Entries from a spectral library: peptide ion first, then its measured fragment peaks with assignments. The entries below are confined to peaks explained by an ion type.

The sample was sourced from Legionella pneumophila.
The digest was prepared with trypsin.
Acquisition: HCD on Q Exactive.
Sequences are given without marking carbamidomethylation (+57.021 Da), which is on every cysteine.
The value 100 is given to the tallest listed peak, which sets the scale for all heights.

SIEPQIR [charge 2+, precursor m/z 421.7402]
<peaks>
mass=101.071;height=2 (immonium Q)
mass=102.055;height=2 (immonium E)
mass=158.092;height=1 (y1-NH3)
mass=173.128;height=100 (a2)
mass=175.119;height=12 (y1)
mass=201.123;height=26 (b2)
mass=215.139;height=2 (int IE-CO)
mass=226.118;height=3 (int PQ)
mass=243.134;height=1 (int IE)
mass=257.161;height=4 (y4^2)
mass=271.176;height=1 (y2-NH3)
mass=288.203;height=4 (y2)
mass=330.166;height=2 (b3)
mass=339.202;height=1 (int PQI)
mass=399.235;height=3 (y3-NH3)
mass=416.262;height=3 (y3)
mass=496.287;height=4 (y4-NH3)
mass=513.314;height=76 (y4)
mass=624.346;height=11 (y5-H2O)
mass=642.357;height=44 (y5)
</peaks>
Confidence in the match: near certain

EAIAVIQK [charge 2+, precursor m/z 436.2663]
<peaks>
mass=101.071;height=5 (immonium Q)
mass=102.055;height=8 (a1)
mass=129.102;height=18 (y1-H2O)
mass=130.086;height=11 (y1-NH3)
mass=143.118;height=19 (int AV-CO)
mass=147.113;height=24 (y1)
mass=157.134;height=14 (int AI-CO)
mass=171.113;height=12 (int AV)
mass=173.092;height=26 (a2)
mass=183.076;height=21 (b2-H2O)
mass=185.128;height=13 (int AI)
mass=185.165;height=4 (int VI-CO)
mass=201.087;height=23 (b2)
mass=213.160;height=3 (int VI)
mass=242.150;height=28 (int IQ)
mass=244.166;height=5 (y4^2)
mass=257.161;height=17 (y2-H2O)
mass=258.145;height=28 (y2-NH3)
mass=275.171;height=30 (y2)
mass=284.197;height=13 (int IAV)
mass=296.160;height=47 (b3-H2O)
mass=336.226;height=3 (y6^2)
mass=341.218;height=5 (int VIQ)
mass=367.197;height=31 (b4-H2O)
mass=388.255;height=55 (y3)
mass=412.255;height=4 (int AVIQ)
mass=466.266;height=5 (b5-H2O)
mass=487.324;height=45 (y4)
mass=541.335;height=3 (y5-NH3)
mass=558.361;height=100 (y5)
mass=671.445;height=23 (y6)
</peaks>
Confidence in the match: near certain